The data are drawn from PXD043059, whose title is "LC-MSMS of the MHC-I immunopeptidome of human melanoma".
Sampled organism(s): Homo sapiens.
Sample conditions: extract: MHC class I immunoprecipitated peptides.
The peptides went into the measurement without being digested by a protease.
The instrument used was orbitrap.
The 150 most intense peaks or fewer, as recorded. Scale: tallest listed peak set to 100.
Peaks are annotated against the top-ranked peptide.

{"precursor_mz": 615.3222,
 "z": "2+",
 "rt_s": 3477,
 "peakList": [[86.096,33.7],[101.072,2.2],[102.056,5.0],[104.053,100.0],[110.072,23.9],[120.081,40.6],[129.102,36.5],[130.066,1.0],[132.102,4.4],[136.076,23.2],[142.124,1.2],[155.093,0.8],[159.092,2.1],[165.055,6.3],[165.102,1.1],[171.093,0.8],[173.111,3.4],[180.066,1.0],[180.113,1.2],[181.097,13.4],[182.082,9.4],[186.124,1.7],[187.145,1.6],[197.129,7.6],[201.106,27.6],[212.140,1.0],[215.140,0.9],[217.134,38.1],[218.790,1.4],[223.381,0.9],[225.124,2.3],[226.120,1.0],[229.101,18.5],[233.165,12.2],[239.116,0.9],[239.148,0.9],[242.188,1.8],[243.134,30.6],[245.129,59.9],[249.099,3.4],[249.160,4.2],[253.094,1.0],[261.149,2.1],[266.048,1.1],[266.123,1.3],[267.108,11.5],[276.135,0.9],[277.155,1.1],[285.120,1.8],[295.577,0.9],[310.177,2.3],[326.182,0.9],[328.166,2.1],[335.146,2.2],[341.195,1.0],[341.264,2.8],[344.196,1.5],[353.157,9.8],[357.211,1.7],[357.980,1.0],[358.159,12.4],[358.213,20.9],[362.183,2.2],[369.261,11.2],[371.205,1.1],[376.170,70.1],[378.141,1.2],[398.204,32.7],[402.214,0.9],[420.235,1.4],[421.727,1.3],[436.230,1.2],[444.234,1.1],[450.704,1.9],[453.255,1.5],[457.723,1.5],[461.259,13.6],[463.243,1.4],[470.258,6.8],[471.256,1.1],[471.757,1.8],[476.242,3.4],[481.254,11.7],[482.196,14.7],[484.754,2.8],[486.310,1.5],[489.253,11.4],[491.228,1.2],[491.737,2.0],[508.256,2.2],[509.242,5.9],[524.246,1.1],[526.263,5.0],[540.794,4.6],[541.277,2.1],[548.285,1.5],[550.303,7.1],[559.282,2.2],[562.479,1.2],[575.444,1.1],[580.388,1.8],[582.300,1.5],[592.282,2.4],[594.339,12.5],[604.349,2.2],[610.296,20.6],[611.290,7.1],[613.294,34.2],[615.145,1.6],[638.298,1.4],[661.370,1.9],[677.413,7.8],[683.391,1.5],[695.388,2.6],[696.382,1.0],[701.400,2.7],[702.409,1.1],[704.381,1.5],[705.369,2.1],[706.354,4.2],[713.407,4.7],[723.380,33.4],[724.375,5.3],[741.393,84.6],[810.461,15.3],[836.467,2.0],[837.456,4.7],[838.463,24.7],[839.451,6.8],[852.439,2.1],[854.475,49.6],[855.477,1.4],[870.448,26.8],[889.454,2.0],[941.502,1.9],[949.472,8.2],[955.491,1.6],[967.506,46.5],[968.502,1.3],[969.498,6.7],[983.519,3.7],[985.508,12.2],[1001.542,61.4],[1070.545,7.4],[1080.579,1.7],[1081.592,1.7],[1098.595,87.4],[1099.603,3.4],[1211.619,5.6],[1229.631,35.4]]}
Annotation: imm L/I = 86.096; imm Q = 101.072; imm E = 102.056; imm M = 104.053; imm H = 110.072; imm F = 120.081; y1 = 132.102; a2 = 201.106; internal PF-CO = 217.134; b2 = 229.101; internal HE-CO = 239.116; internal IK = 242.188; y2-H2O = 243.134; internal PF = 245.129; internal HE-H2O = 249.099; internal QH = 266.123; internal HE = 267.108; internal KSQ-H2O = 326.182; internal SQH-H2O = 335.146; internal KSQ = 344.196; internal SQH = 353.157; b3-H2O = 358.159; internal PFI = 358.213; b3 = 376.170; y3 = 398.204; a4 = 461.259; b8-H2O++ = 476.242; internal KSQH = 481.254; internal PFIK = 486.310; b4 = 489.253; y4-H2O = 508.256; y4 = 526.263; y9-H2O++ = 540.794; y5 = 613.294; internal PFIKSQ = 701.400; internal PFIKSQ iso1 = 702.409; b6 = 704.381; y6-H2O = 723.380; y6 = 741.393; y7-H2O = 836.467; y7 = 854.475; y7 iso1 = 855.477; a8 = 941.502; b8 = 969.498; y8 = 1001.542; y9-H2O = 1080.579; y9-H2O iso1 = 1081.592; y9 = 1098.595; y9 iso1 = 1099.603; precursor = 1229.631
Assignment: MPFIKSQHEL, probability 99%
Elemental formula: C56H88N14O15S
Intensity explained: 68%
Neutral mass: 1228.630 Da